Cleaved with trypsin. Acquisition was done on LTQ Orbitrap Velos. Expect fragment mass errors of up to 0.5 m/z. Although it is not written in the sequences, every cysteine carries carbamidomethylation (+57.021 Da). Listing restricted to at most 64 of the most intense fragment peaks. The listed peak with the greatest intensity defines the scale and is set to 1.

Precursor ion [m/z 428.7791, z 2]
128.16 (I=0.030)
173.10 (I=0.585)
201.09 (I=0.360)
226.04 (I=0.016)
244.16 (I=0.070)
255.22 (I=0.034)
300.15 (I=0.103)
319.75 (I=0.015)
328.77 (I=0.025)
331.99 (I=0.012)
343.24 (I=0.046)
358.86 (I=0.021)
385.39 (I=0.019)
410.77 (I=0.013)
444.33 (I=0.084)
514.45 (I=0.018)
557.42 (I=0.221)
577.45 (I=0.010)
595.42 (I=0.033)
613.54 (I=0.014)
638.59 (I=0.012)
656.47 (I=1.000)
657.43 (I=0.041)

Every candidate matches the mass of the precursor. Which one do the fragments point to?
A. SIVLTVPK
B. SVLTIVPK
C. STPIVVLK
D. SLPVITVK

Candidate A. Matched b and y ions stand at 11 for A, 7 for B, 2 for C and 4 for D.

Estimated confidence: 99%
Fragment matches: y2 (244.16), y3 (343.24), y4 (444.33), y5 (557.42), y6 (656.47), y6++ (328.77), b2 (201.09), b3 (300.15), b6-H2O (595.42), a2 (173.10), y6 isotope (657.43)